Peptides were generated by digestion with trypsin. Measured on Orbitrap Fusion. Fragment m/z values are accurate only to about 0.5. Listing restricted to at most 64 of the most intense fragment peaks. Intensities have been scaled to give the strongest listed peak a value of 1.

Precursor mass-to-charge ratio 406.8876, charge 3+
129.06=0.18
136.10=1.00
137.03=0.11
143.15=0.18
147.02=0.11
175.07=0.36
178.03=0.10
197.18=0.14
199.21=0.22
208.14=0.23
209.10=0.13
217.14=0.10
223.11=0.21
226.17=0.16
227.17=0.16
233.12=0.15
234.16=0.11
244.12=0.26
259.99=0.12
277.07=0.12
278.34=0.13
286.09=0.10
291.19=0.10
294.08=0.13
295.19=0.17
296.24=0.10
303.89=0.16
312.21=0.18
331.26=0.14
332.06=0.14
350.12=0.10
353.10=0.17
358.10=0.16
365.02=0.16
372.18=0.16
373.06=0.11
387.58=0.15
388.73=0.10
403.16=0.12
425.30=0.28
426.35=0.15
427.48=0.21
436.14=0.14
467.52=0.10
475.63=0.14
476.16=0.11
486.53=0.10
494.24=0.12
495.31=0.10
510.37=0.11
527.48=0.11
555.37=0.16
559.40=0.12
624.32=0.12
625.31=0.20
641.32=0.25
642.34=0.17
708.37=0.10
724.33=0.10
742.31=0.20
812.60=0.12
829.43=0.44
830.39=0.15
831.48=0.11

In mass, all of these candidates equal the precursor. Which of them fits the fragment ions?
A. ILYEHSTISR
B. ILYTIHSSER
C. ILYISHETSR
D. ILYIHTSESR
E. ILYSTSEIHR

E, peptide ILYSTSEIHR. The b and y ions that match come to 5 for A, 5 for B, 3 for C, 3 for D and 8 for E.

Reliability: 99%
Interpreted peaks:
* 175.07 = y1
* 312.21 = y2
* 425.30 = y3
* 641.32 = y5
* 742.31 = y6
* 829.43 = y7
* 295.19 = y2-NH3
* 199.21 = a2
* 372.18 = b3-H2O or y6++
* 136.10 = immonium Y
* 830.39 = y7 M+1